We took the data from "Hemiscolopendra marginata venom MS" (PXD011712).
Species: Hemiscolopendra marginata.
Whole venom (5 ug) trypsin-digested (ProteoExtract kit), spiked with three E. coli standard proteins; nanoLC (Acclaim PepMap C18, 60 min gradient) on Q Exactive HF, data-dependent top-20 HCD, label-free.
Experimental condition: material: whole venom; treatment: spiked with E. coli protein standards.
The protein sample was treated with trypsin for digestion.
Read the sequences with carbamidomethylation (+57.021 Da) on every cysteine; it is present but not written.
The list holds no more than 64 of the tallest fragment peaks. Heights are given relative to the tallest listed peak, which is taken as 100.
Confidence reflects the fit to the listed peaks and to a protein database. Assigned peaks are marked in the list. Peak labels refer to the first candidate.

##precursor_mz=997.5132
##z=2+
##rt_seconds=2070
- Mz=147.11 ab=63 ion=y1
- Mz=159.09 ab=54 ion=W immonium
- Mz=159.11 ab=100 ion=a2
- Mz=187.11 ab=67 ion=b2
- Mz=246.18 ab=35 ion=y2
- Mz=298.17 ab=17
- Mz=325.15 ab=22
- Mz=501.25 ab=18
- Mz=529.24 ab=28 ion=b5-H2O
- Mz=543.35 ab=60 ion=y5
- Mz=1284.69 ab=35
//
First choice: SVSSWYGEVKDVNPSIVK
How sure: 0.90
Runners-up: none found
PTMs: none | Chemical formula: C90H140N22O29 | Mass error: -1.9 ppm | Cleavages seen: 4 of 17 | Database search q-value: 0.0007 | Protein: Cysteine-rich venom protein (A0A646QI21) | Protein positions: 118-135 | Order taken from the database: S1-V2, S3-N13, P14-I16